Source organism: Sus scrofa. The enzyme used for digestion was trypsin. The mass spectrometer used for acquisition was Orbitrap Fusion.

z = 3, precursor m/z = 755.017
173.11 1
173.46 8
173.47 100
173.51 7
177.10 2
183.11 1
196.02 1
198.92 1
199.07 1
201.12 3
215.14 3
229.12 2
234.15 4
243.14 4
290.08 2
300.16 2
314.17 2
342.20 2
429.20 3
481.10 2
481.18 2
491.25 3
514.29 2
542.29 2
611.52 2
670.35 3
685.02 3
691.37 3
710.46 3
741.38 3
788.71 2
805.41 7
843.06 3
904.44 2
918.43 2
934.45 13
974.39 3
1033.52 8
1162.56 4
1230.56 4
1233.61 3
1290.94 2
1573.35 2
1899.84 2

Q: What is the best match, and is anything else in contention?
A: LEADIAQC(cm)QAEVENSIQESK
How sure: secure, 99%

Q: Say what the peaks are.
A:
215.14	a2
234.15	y2
243.14	b2
300.16	int ADI
314.17	b3
429.20	b4
491.25	y4
514.29	a5
542.29	b5
691.37	y6
741.38	b7
805.41	y7
934.45	y8
1033.52	y9
1162.56	y10
1230.56	b11
1233.61	y11

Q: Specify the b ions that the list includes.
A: b2, b3, b4, b5, b7 and b11.

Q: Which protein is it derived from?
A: Myosin-13 (MYH13, A0A4X1SGN4), residues 1729 to 1748; the same sequence is also encoded elsewhere (other genes: 3).

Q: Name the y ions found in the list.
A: y2, y4, y6, y7, y8, y9, y10 and y11.